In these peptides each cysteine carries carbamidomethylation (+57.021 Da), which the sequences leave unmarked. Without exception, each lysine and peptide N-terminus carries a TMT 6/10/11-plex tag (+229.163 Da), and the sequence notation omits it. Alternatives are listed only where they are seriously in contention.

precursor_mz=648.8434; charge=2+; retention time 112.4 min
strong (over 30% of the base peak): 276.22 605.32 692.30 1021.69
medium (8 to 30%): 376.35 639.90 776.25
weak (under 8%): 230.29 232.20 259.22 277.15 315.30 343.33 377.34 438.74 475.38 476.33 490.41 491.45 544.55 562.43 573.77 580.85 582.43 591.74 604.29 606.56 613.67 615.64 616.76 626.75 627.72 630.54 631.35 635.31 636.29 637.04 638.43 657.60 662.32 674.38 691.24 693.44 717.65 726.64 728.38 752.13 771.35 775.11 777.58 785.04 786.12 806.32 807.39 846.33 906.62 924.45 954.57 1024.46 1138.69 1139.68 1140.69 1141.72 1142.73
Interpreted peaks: y2 +TR 276.22, y5 +PFD 635.31, y6 +G 692.30, y7 +D 807.39, y8 +F 954.57, b1 +I 343.33, b2 +F 490.41, b3 +D 605.32, b4 +G 662.32, b6 +PF 906.62, b7 +D 1021.69, y2-NH3 259.22, precursor-H2O++ 639.90, b2 isotope 491.45, y6 isotope 693.44
ID: IFDGPFDTR
Est. probability: 0.99
Mods: only the fixed ones; Formula: C57[13C]4H90N13[15N]O17; Share of listed intensity explained: 74%; Bond coverage: 6 of 8; Protein match: SET domain-containing protein (PAPYR_6478, A0ABQ8UF85); Position in protein: 502-510; Order taken from the database: P5-F6, T8-R9

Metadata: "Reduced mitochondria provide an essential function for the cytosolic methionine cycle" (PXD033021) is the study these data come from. Organism: Paratrimastix pyriformis. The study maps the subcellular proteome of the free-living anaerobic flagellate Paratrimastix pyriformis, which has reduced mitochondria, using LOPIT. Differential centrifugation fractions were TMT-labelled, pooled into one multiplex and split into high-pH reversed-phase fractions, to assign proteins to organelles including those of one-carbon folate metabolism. Sample details: material: cells; tmt channels: differential centrifugation subcellular fractions (LOPIT). Digestion protease: trypsin. Fragmentation was carried out by CID, with Orbitrap Fusion as the instrument. Fragment m/z values are accurate only to about 0.5.